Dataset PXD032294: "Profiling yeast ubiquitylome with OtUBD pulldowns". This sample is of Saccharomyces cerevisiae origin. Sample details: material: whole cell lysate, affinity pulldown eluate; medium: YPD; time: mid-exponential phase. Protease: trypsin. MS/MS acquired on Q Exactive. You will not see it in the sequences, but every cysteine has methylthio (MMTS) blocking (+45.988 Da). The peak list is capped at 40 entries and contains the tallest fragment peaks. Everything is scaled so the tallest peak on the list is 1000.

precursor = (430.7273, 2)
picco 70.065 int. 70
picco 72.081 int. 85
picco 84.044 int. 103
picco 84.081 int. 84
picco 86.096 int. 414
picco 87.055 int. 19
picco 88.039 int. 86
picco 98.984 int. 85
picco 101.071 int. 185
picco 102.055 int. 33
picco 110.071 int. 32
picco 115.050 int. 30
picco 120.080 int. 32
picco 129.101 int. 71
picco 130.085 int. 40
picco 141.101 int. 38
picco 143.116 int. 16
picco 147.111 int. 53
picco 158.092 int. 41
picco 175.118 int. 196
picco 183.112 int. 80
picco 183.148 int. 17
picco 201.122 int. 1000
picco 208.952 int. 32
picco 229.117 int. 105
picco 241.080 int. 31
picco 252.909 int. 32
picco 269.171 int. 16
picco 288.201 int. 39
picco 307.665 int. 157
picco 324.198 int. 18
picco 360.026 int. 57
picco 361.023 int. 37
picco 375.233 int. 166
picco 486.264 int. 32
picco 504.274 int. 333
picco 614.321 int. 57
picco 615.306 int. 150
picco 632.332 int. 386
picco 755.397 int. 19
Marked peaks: 84.044 = E-H2O immonium, 86.096 = L/I immonium, 88.039 = a1, 101.071 = Q immonium, 102.055 = E immonium, 158.092 = y1-NH3, 175.118 = y1, 201.122 = a2, 229.117 = b2, 288.201 = y2, 307.665 = y5-H2O²⁺, 375.233 = y3, 486.264 = y4-H2O, 504.274 = y4, 614.321 = y5-H2O, 615.306 = y5-NH3, 632.332 = y5
Peptide call: DLQESLR
Certainty: secure
PTMs: none
Formula: C35H61N11O14
Monoisotopic mass: 859.4399 Da
Source protein: Uridine permease (FUI1, P38196)
Residues: 102-108
Taxon: Saccharomyces cerevisiae
Precursor neutral mass: 859.440 Da
Residues whose order the peaks leave open: D1-L2